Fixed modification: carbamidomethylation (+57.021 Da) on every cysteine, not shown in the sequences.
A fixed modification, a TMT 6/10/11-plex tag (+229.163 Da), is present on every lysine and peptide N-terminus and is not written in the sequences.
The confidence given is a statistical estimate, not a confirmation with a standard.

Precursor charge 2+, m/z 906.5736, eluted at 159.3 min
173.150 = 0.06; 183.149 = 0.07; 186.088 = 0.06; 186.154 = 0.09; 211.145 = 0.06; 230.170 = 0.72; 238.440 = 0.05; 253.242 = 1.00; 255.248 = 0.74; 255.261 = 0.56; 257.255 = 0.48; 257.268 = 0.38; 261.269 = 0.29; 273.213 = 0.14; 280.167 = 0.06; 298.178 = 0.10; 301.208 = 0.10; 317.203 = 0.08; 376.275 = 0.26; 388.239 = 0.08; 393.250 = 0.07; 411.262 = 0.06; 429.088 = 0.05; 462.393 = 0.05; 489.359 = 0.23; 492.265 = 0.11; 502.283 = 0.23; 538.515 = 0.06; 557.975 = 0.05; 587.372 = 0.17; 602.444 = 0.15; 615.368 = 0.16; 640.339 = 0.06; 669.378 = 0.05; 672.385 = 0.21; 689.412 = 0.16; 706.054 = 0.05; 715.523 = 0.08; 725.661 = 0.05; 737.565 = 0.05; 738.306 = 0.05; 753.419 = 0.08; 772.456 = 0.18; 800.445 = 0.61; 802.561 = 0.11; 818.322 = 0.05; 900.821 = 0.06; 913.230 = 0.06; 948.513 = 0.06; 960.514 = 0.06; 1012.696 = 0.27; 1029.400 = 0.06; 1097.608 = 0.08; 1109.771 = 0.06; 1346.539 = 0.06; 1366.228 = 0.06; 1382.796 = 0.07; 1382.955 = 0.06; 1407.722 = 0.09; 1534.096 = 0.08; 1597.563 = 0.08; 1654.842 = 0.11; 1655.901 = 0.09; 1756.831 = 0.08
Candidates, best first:
  ASGGIGQPLSLLLK (very high, 99%)
Modifications: only the fixed ones | Mass error: +2.2 ppm | Cleavages seen: 11 of 13 | Taxon: Cyprinodon variegatus | Neutral mass: 1811.133 Da | Order taken from the database: P8-L9
Peak assignments: 230.170: intact tag; 273.213: a1; 280.167: internal PLS-H2O; 298.178: internal PLS; 301.208: b1; 376.275: y1; 388.239: b2; 411.262: internal PLSL; 489.359: y2; 502.283: b4; 587.372: a5; 602.444: y3; 615.368: b5; 672.385: b6; 715.523: y4; 772.456: a7; 800.445: b7; 802.561: y5; 1012.696: y7; 1097.608: b10

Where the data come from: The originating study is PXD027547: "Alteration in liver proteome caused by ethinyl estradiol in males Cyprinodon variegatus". Organism(s): Cyprinodon variegatus. Recorded for this sample: run type: fraction series; material: liver; sex: male; TMT mix: 5 ethinyl estradiol 100 ng/L pools and 5 solvent control (DMSO) pools; time: 7 days exposure. Digestion of the proteins employed trypsin. Recorded on LTQ Orbitrap Elite.